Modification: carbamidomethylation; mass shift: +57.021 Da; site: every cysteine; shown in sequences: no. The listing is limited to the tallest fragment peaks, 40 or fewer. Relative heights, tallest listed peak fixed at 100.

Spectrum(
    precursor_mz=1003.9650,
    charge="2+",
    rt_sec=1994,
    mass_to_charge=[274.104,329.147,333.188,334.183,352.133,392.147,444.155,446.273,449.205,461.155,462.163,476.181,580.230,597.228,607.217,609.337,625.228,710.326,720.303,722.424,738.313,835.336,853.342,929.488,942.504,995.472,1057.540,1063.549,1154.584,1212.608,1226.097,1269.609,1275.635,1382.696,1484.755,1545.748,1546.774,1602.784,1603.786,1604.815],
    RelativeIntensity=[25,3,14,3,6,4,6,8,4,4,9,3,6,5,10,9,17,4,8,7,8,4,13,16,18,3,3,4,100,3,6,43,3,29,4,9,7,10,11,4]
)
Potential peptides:
#1 TGDMGYLDPDGYLYITGR, probability 0.99
Formula: C89H131N21O30S; Precursor mass error: +3.1 ppm; Protein match: Long-chain-fatty-acid--CoA ligase (MXAN_2536, Q1D9B8); Location: 440-457; Measured neutral mass: 2005.915 Da; Stretches of unproven order: T1-D3, G11-Y12, T16-R18
Annotation: 1154.58 (y10), 1269.61 (y11), 1382.70 (y12), 274.10 (b3), 942.50 (y8), 625.23 (b6), 333.19 (y3), 853.34 (b8), 1603.79 (y14 isotope), 1602.78 (y14), 607.22 (b6-H2O), 609.34 (y5), 1545.75 (y13), 462.16 (b5), 446.27 (y4), 720.30 (b7-H2O), 738.31 (b7), 722.42 (y6), 352.13 (int MGY), 444.16 (b5-H2O), 449.21 (int GYLD), 835.34 (b8-H2O), 1057.54 (y9)

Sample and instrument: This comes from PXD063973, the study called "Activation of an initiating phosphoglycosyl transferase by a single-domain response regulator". The sample originates from Myxococcus xanthus DK 1622. Conditions of this sample: strain: DK1622 background; material: cells. Enzyme used for proteolysis: trypsin. Tandem mass spectra were obtained on Orbitrap Exploris 480 by means of HCD fragmentation.